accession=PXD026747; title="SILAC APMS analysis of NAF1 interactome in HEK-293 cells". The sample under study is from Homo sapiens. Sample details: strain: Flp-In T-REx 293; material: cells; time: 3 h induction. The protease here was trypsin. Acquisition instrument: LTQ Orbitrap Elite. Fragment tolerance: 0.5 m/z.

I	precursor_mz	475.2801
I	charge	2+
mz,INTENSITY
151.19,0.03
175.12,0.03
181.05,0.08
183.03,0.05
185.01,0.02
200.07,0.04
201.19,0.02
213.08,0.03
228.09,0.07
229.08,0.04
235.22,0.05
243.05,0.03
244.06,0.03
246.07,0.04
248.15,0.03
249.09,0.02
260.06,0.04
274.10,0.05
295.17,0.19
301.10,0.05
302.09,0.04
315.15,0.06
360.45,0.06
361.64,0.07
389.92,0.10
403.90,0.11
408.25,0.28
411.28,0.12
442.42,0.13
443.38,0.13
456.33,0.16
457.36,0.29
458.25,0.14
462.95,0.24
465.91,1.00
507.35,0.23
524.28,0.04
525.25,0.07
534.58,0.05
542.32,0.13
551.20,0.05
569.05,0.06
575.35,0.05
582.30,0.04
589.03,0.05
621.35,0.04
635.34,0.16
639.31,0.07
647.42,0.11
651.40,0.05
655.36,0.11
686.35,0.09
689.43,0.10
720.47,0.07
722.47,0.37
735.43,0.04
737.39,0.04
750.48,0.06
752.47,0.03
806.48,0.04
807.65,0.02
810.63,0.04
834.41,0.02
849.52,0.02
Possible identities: {"AGVSQVLNR(+6.02)": 0.99}
Molecular formula: C33[13C]6H70N14O13
Calculated mass: 948.5448 Da
Intensity explained: 49%
Bonds covered: 7 of 8
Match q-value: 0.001
Protein's organism: Homo sapiens
Stretches of unproven order: A1-G2
Fragment matches: 181.05 [y1] | 200.07 [a3] | 228.09 [b3] | 295.17 [y2] | 315.15 [b4] | 408.25 [y3] | 411.28 [y7^2+] | 465.91 [precursor-H2O^2+] | 507.35 [y4] | 524.28 [b6-H2O] | 525.25 [b6-NH3] | 542.32 [b6] | 635.34 [y5] | 655.36 [b7] | 722.47 [y6] | 752.47 [b8-NH3]